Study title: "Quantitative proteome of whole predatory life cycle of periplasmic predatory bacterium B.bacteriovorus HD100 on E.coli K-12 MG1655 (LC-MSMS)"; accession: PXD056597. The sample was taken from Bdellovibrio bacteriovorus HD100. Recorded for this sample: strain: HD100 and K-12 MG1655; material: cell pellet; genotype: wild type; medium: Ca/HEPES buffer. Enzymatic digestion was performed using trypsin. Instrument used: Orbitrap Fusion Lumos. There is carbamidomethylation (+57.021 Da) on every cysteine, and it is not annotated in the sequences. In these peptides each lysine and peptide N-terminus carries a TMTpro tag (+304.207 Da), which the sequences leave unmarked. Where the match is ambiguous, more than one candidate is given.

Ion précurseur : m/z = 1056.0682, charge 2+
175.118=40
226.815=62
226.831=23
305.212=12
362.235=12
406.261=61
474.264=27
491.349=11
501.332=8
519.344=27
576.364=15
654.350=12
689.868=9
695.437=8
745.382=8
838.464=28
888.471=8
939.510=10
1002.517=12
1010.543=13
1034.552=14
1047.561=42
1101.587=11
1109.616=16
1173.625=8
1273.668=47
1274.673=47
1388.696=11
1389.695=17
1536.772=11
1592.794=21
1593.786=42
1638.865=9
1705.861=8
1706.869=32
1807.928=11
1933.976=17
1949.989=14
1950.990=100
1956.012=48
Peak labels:
| m/z | ion |
|---|---|
| 175.118 | y1 |
| 305.212 | tag ion |
| 406.261 | b1 |
| 474.264 | y4 |
| 491.349 | a2 |
| 501.332 | b2-H2O |
| 519.344 | b2 |
| 576.364 | b3 |
| 838.464 | b5 |
| 888.471 | y8 |
| 939.510 | b6 |
| 1002.517 | y9 |
| 1010.543 | b7 |
| 1047.561 | precursor-NH3++ |
| 1101.587 | y10 |
| 1109.616 | b8 |
| 1273.668 | y12 |
| 1274.673 | y12 isotope |
| 1388.696 | y13 |
| 1389.695 | y13 isotope |
| 1592.794 | y15 |
| 1705.861 | y16 |
Ranked matches:
#1 TIGFDTAVNTALEAIDR, 99%
Elemental formula: C86[13C]7H152N22[15N]2O31
Calculated monoisotopic mass: 2110.1231 Da
Intensity explained: 53%
Bonds covered: 11 of 16
Measured neutral mass: 2110.122 Da